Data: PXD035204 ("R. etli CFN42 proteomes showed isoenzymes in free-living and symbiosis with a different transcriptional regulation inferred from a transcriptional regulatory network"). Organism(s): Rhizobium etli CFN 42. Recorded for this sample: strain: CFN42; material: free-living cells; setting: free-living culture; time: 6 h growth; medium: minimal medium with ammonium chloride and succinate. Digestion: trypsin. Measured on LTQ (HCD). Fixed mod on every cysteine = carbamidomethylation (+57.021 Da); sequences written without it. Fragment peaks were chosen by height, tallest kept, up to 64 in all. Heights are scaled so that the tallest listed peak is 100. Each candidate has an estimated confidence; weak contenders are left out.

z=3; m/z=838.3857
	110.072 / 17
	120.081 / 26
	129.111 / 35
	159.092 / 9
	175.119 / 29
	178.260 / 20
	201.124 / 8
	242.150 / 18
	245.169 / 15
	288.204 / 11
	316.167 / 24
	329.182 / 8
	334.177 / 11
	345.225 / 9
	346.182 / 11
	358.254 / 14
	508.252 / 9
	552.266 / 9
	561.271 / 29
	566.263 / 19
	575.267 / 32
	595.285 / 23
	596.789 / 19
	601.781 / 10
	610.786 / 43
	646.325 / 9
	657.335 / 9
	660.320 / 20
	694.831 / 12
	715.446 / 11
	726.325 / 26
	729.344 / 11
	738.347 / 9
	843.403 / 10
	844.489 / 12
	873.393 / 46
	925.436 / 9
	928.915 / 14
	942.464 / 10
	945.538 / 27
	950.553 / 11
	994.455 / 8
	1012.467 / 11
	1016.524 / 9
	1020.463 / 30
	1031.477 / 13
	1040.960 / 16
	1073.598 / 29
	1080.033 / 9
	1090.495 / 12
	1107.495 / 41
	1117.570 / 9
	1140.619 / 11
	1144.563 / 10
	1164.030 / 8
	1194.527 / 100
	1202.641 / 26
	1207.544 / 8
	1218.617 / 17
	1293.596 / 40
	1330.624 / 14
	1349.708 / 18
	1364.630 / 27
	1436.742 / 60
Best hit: VSFVSHHMSHAVSSFFMSGFER (prob. 99%)
Mods: none; Molecular formula: C113H161N31O31S2; Precursor mass error: -2.5 ppm; Explained intensity: 56%; Cleavages seen: 17 of 21; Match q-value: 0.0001; Protein match: Carbamoyltransferase protein (RHE_PD00268, Q8KIP0); Position in protein: 127-148; Organism: Rhizobium etli; Precursor neutral mass: 2512.135 Da; Residues the ladder does not order: S5-H6, H7-M8, G19-E21
Marked peaks:
ion	m/z
y10	1194.527
y7	873.393
b11^2+	610.786
y9	1107.495
y11	1293.596
b10^2+	575.267
y8	1020.463
y1	175.119
y12	1364.630
y6	726.325
immonium F	120.081
b3-H2O	316.167
y5	595.285
b12^2+	660.320
b10-H2O^2+	566.263
immonium H	110.072
y18^2+	1040.960
y16^2+	928.915
b13-H2O^2+	694.831
y19^2+	1090.495
b9	1012.467
b3	334.177
b11-H2O^2+	601.781
y4	508.252
b8	925.436
b14-H2O^2+	738.347
b6	657.335
y21^2+	1207.544
y20^2+	1164.030
b9-H2O	994.455